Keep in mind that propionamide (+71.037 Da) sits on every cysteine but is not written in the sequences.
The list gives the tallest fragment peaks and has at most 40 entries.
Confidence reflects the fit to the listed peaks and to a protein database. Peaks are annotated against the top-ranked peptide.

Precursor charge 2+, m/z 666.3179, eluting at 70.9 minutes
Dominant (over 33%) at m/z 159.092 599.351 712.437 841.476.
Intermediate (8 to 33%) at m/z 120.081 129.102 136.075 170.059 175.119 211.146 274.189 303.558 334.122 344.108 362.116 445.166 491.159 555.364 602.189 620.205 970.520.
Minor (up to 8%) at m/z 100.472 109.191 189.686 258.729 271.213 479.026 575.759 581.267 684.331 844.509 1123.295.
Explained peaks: 599.351: y5, 159.092: immonium W, 841.476: y7, 712.437: y6, 362.116: b2, 970.520: y8, 175.119: y1, 491.159: b3, 334.122: a2, 274.189: y2, 344.108: b2-H2O, 602.189: b4-H2O, 620.205: b4, 211.146: internal LP
Proposed peptide: (+27.99)-M(+15.99)WEELPEVVR 0.70; or (+27.99)-MW(+15.99)EELPEVVR 0.15; or something else 0.15
Positional isomers that this scan does not fully resolve.
Protein: D-beta-hydroxybutyrate dehydrogenase, mitochondrial (BDH1, Q02337); Residues: 261-270

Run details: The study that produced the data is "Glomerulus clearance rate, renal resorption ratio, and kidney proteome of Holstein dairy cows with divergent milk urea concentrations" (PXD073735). The sample originates from Bos taurus. Experimental condition: strain: German Holstein; material: kidney cortex and medulla; medium: total mixed ration, 15% crude protein. The peptides result from digestion with trypsin. Acquired on Q Exactive HF.